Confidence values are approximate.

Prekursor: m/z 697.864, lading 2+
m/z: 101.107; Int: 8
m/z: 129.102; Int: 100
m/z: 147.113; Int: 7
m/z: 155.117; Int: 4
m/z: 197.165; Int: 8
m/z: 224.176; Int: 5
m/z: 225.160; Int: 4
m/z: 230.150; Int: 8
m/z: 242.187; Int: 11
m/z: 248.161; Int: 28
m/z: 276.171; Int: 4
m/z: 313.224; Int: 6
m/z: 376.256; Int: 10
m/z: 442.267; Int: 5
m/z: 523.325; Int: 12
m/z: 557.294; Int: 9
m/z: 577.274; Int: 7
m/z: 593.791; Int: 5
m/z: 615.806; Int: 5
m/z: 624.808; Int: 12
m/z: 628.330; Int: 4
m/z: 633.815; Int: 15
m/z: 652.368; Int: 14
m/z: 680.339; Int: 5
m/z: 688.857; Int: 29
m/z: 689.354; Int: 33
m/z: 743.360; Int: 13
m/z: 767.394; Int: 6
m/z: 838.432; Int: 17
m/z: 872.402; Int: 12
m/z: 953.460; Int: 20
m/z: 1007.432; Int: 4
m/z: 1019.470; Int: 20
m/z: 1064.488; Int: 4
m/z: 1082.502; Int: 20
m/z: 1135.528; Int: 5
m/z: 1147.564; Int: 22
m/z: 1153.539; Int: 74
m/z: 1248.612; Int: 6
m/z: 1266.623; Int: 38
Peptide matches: {"KLAEDADEFKTK": "99%"}
Modifications: none
Elemental formula: C61H99N15O22
Protein: Methyl-accepting chemotaxis protein (MMP0413, Q6M058)
Species: Methanococcus maripaludis
Precursor neutral mass: 1393.713 Da
Interpreted peaks:
m/z: 101.107; Int: 8 (a1)
m/z: 129.102; Int: 100 (y1-H2O)
m/z: 147.113; Int: 7 (y1)
m/z: 155.117; Int: 4 (?)
m/z: 197.165; Int: 8 (?)
m/z: 224.176; Int: 5 (b2-H2O)
m/z: 225.160; Int: 4 (b2-NH3)
m/z: 230.150; Int: 8 (y2-H2O)
m/z: 242.187; Int: 11 (b2)
m/z: 248.161; Int: 28 (y2)
m/z: 276.171; Int: 4 (internal-FK)
m/z: 313.224; Int: 6 (b3)
m/z: 376.256; Int: 10 (y3)
m/z: 442.267; Int: 5 (b4)
m/z: 523.325; Int: 12 (y4)
m/z: 557.294; Int: 9 (b5)
m/z: 577.274; Int: 7 (y10++)
m/z: 593.791; Int: 5 (?)
m/z: 615.806; Int: 5 (b11-H2O++)
m/z: 624.808; Int: 12 (b11++)
m/z: 628.330; Int: 4 (b6)
m/z: 633.815; Int: 15 (y11++)
m/z: 652.368; Int: 14 (y5)
m/z: 680.339; Int: 5 (?)
m/z: 688.857; Int: 29 (precursor-H2O++)
m/z: 689.354; Int: 33 (precursor-NH3++)
m/z: 743.360; Int: 13 (b7)
m/z: 767.394; Int: 6 (y6)
m/z: 838.432; Int: 17 (y7)
m/z: 872.402; Int: 12 (b8)
m/z: 953.460; Int: 20 (y8)
m/z: 1007.432; Int: 4 (?)
m/z: 1019.470; Int: 20 (b9)
m/z: 1064.488; Int: 4 (y9-H2O)
m/z: 1082.502; Int: 20 (y9)
m/z: 1135.528; Int: 5 (y10-H2O)
m/z: 1147.564; Int: 22 (b10)
m/z: 1153.539; Int: 74 (y10)
m/z: 1248.612; Int: 6 (b11)
m/z: 1266.623; Int: 38 (y11)

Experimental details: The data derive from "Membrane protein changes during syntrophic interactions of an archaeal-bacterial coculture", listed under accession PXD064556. The study's record names Nitratidesulfovibrio vulgaris str. Hildenborough and Methanococcus maripaludis S2. The study examines how membrane proteins change when the methanogenic archaeon Methanococcus maripaludis grows in syntrophic coculture with the bacterium Desulfovibrio vulgaris. Monocultures of each partner and cocultures were grown anaerobically in CCMA medium to stationary phase, in 5 biological replicates each, and analysed by label-free proteomics. Conditions of this sample: treatment: monoculture; material: whole cells; medium: CCMA medium, anaerobic, 37 °C; time: stationary phase. Enzymatic digestion was performed using trypsin. Run on Orbitrap Exploris 480, fragmented with HCD.